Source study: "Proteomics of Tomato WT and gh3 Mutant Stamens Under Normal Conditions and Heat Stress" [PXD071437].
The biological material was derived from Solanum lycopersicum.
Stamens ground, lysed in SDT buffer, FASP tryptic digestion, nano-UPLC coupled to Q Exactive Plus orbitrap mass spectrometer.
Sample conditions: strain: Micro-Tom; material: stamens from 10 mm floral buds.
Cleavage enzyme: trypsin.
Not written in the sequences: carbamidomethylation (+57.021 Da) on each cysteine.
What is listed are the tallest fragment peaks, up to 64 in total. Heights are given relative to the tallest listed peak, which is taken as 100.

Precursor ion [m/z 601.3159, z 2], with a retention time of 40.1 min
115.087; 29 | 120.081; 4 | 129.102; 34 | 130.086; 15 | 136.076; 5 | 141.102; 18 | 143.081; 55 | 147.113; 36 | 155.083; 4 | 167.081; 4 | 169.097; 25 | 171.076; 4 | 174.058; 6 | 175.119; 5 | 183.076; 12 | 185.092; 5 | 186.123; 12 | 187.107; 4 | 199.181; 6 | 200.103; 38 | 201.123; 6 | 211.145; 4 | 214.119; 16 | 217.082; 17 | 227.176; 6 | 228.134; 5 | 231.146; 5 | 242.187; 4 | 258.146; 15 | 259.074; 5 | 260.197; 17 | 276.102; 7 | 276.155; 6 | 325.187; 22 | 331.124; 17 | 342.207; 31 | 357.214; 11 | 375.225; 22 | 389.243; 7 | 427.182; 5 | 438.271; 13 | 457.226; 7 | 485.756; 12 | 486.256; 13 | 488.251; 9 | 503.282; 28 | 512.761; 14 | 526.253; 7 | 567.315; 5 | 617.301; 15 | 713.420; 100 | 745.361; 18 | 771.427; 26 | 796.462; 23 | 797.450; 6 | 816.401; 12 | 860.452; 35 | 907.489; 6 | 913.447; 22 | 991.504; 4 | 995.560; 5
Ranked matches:
#1 AAAQM[Oxidation]PINLEK (confident)
Mods: oxidation on M5
Elemental formula: C51H88N14O17S
Monoisotopic mass: 1200.6173 Da
Error: -0.0 ppm
Share of listed intensity explained: 58%
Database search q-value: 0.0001
Protein match: Non-specific lipid-transfer protein (LOC101254216, A0A3Q7HQ49)
Neutral mass: 1200.617 Da
Order not fixed by the main ion series: P6-I7
Ions assigned:
ion	m/z
y1	147.113
y2	276.155
y3	389.243
y4	503.282
y6	713.420
y6++	357.214
y7	860.452
b2	143.081
b3	214.119
y1-H2O	129.102
y1-NH3	130.086
y2-H2O	258.146
y4-NH3	486.256
y7-CH4SO	796.462
y8-H2O++	485.756
a2	115.087
a3	186.123
internal AQ	200.103
internal PI	211.145
internal IN	228.134
internal QM[Oxidation]	276.102
internal PIN	325.187
internal PINL	438.271
internal PINLE	567.315